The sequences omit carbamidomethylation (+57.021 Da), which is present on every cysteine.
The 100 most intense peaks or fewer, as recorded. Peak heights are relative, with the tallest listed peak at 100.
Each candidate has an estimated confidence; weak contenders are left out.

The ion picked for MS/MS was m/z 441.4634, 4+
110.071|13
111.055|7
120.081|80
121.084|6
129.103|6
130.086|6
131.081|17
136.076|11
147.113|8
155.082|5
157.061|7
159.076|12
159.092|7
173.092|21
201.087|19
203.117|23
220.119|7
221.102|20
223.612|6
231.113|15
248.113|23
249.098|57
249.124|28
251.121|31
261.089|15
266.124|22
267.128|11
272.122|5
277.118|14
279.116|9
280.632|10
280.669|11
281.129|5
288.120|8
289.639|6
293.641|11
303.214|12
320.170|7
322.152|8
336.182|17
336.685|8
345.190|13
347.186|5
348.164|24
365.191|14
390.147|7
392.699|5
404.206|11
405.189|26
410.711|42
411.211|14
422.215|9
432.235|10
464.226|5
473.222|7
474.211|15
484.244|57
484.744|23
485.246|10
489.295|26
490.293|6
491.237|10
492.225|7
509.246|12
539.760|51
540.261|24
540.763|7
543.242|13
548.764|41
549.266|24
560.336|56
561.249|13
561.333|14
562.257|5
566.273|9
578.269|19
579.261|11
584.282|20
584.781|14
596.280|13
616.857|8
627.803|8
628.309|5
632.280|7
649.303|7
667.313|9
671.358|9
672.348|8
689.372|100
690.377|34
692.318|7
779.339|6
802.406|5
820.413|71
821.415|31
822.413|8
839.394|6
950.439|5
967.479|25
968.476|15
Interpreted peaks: 147.113 (y(1)); 303.214 (y(2)); 489.295 (y(3)); 560.336 (y(4)); 280.669 (y(4)^2); 689.372 (y(5)); 345.190 (y(5)^2); 820.413 (y(6)); 410.711 (y(6)^2); 967.479 (y(7)); 484.244 (y(7)^2); 548.764 (y(8)^2); 584.282 (y(9)^2); 627.803 (y(10)^2); 266.124 (b(2)); 365.191 (b(3)); 422.215 (b(4)); 509.246 (b(5)); 596.280 (b(6)); 667.313 (b(7)); 129.103 (y(1)-H2O); 130.086 (y(1)-NH3); 671.358 (y(5)-H2O); 672.348 (y(5)-NH3); 336.182 (y(5)-H2O^2); 802.406 (y(6)-H2O); 539.760 (y(8)-H2O^2); 248.113 (b(2)-H2O); 249.098 (b(2)-NH3); 347.186 (b(3)-H2O); 348.164 (b(3)-NH3); 404.206 (b(4)-H2O); 405.189 (b(4)-NH3); 491.237 (b(5)-H2O); 492.225 (b(5)-NH3); 578.269 (b(6)-H2O); 289.639 (b(6)-H2O^2); 649.303 (b(7)-H2O); 779.339 (b(8)-NH3); 131.081 (internal SA-CO); 159.076 (internal SA); 173.092 (internal AE-CO); 201.087 (internal AE); 249.124 (internal EF-CO); 251.121 (internal FM-CO); 261.089 (internal ME); 277.118 (internal EF); 279.116 (internal FM); 288.120 (internal SAE); 110.071 (immonium H); 120.081 (immonium F); 159.092 (immonium W); 121.084 (immonium F 13C); 336.685 (y(5)-H2O^2 13C); 411.211 (y(6)^2 13C); 484.744 (y(7)^2 13C); 485.246 (y(7)^2 13C2); 540.261 (y(8)-H2O^2 13C); 540.763 (y(8)-H2O^2 13C2); 549.266 (y(8)^2 13C); 584.781 (y(9)^2 13C); 628.309 (y(10)^2 13C); 690.377 (y(5) 13C); 821.415 (y(6) 13C); 822.413 (y(6) 13C2); 968.476 (y(7) 13C)
Top hit: QHVGSSAEFMEAWRK
ID confidence: near certain
Precursor error: -0.7 ppm; Share of listed intensity explained: 81%; Bond coverage: 13 of 14; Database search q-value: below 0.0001; Observed mass: 1761.824 Da; Residues the ladder does not order: Q1-H2

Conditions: Species in the dataset: Homo sapiens and Mus musculus. Recorded for this sample: strain: C57BL/6; material: cerebellum; genotype: wild type; extract: whole tissue lysate (8 M urea); method: Orbitrap Exploris 480. Digested with trypsin. Fragmentation method: HCD.